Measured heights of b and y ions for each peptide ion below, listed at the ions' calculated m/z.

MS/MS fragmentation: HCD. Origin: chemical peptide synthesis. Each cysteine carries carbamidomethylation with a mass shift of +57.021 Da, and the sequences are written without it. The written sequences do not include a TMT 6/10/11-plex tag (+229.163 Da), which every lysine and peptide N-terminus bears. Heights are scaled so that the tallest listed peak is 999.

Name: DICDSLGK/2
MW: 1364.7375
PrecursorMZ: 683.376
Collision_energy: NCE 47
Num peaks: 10
345.197 999 b1
376.276 100 y1
433.297 170 y2
458.281 110 b2
546.381 30 y3
618.312 40 b3
633.413 60 y4
733.339 200 b4
748.440 10 y5
820.371 40 b5

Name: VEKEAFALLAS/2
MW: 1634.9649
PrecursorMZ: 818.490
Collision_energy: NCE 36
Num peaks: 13
177.087 20 y2
329.239 30 b1
458.281 20 b2
508.313 140 b5++
581.847 400 b6++
617.366 999 b7++
673.908 679 b8++
730.450 190 b9++
765.968 60 b10++
1015.619 10 b5
1162.687 20 b6
1233.724 20 b7
1346.808 10 b8

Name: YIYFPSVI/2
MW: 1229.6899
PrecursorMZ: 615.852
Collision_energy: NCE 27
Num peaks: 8
132.102 80 y1
231.170 180 y2
415.255 240 y4
506.318 100 b2
669.381 380 b3
816.449 999 b4
1000.534 300 b6
1099.603 70 b7

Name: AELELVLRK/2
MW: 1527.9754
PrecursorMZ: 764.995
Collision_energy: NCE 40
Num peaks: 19
301.207 599 b1
372.768 10 y4++
376.276 999 y1
429.310 60 y5++
430.250 899 b2
493.832 10 y6++
532.377 80 y2
543.334 250 b3
550.374 70 y7++
577.361 40 b8++
672.377 599 b4
785.461 390 b5
857.613 140 y5
884.529 240 b6
986.656 70 y6
997.613 90 b7
1099.740 100 y7
1153.714 20 b8
1228.783 60 y8

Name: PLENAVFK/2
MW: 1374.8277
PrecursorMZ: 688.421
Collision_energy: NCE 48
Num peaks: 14
327.223 130 b1
376.276 809 y1
440.307 649 b2
523.344 679 y2
569.350 669 b3
622.413 220 y3
683.393 999 b4
693.450 120 y4
754.430 500 b5
807.493 80 y5
853.498 110 b6
936.535 50 y6
1000.567 20 b7
1049.619 20 y7

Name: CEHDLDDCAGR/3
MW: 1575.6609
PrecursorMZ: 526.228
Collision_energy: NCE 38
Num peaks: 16
175.119 210 y1
232.140 40 y2
303.178 90 y3
328.655 380 b3++
386.168 999 b4++
390.201 90 b1
442.710 70 b5++
463.208 290 y4
500.224 90 b6++
519.243 410 b2
578.235 270 y5
656.302 50 b3
693.262 400 y6
771.329 80 b4
806.346 240 y7
921.373 170 y8

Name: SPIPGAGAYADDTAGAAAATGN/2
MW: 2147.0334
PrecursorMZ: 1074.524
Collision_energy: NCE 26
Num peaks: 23
133.061 20 y1
190.082 20 y2
291.130 70 y3
317.202 60 b1
362.167 70 y4
433.204 70 y5
504.241 50 y6
527.339 999 b3
632.300 40 y8
681.413 30 b5
752.450 100 b6
809.472 30 b7
880.509 100 b8
1043.572 110 b9
1114.609 80 b10
1229.636 50 b11
1344.663 40 b12
1445.711 30 b13
1516.748 30 b14
1621.709 30 y19
1644.807 30 b16
1715.844 30 b17
1786.881 10 b18

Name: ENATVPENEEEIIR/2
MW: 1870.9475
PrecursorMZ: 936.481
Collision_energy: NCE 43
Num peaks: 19
175.119 759 y1
288.203 180 y2
359.213 649 b1
401.287 390 y3
473.256 639 b2
530.330 280 y4
544.293 669 b3
645.341 999 b4
659.372 240 y5
744.409 669 b5
788.415 50 y6
902.458 210 y7
970.504 40 b7
1031.500 50 y8
1128.553 350 y9
1227.622 50 y10
1328.669 70 y11
1399.706 40 y12
1513.749 60 y13

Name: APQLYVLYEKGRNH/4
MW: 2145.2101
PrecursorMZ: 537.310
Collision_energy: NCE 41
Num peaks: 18
156.077 190 y1
270.120 40 y2
301.207 539 b1
398.260 60 b2
415.902 10 y8+++
420.754 100 y5++
483.242 40 y4
485.275 110 y6++
526.319 999 b3
566.807 350 y7++
623.349 470 y8++
639.403 619 b4
672.883 300 y9++
754.415 120 y10++
802.466 160 b5
810.957 20 y11++
901.534 20 b6
1132.606 10 y7

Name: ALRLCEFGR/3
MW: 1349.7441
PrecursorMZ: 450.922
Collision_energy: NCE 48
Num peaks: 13
175.119 629 y1
232.140 250 y2
285.700 240 b3++
301.207 999 b1
342.242 30 b4++
379.209 470 y3
414.291 430 b2
422.257 80 b5++
486.779 50 b6++
508.251 150 y4
525.779 20 y8++
668.282 200 y5
781.366 140 y6

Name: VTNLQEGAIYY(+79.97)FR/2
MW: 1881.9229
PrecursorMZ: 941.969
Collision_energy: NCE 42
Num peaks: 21
175.119 879 y1
322.187 230 y2
329.239 999 b1
430.286 470 b2
544.329 849 b3
565.217 140 y3
657.413 400 b4
728.280 180 y4
785.472 250 b5
841.364 110 y5
912.402 70 y6
914.514 120 b6
969.423 310 y7
971.536 220 b7
1042.573 310 b8
1098.466 40 y8
1155.657 60 b9
1318.720 20 b10
1339.608 60 y10
1453.651 20 y11
1554.699 50 y12

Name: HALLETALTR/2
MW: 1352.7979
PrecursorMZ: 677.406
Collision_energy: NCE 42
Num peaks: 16
175.119 999 y1
276.167 120 y2
367.229 529 b1
389.251 40 y3
397.242 110 b5++
438.266 490 b2
460.288 70 y4
551.350 549 b3
561.336 260 y5
664.434 200 b4
690.378 100 y6
793.477 120 b5
803.462 130 y7
894.525 90 b6
916.546 100 y8
987.583 220 y9

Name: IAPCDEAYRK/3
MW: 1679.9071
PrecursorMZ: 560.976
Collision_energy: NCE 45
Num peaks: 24
266.692 40 y2++
343.254 659 b1
348.224 20 y3++
376.276 559 y1
383.742 180 y4++
414.291 999 b2
448.264 330 y5++
505.777 30 y6++
511.344 20 b3
532.377 20 y2
585.792 30 y7++
634.319 270 y8++
669.837 180 y9++
671.375 80 b4
766.477 50 y4
786.402 350 b5
895.520 70 y5
915.444 100 b6
986.481 40 b7
1010.547 40 y6
1149.545 30 b8
1170.578 80 y7
1267.630 130 y8
1338.667 40 y9